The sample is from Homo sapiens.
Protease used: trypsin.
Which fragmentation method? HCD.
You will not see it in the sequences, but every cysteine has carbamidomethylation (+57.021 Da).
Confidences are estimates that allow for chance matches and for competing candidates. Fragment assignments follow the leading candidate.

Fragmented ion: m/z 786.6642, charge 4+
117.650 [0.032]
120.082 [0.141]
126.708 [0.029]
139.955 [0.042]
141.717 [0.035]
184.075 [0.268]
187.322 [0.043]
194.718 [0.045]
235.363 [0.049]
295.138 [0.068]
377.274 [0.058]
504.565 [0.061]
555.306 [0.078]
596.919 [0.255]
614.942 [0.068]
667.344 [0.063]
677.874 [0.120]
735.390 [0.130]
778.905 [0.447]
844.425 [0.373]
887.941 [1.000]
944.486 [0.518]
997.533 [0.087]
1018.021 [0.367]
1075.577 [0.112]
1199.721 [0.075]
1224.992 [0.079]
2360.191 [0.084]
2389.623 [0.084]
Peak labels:
887.941 → y15^2
944.486 → y16^2
778.905 → y13^2
844.425 → y14^2
1018.021 → y17^2
120.082 → Imm-F
735.390 → y12^2
677.874 → y11^2
667.344 → b6-NH3
Leading candidate: LLSQNQPSQIFLSMSDNFRPVQPLNNR
Probability: 90%
Competing matches: none found
PTMs: none; Chemical formula: C137H219N41O42S; Matched intensity: 66%; Cleavages seen: 7 of 26; Source protein: Carbonic anhydrase-related protein 10 (CA10, Q9NS85); Residues: 269-295; Neutral mass: 3142.628 Da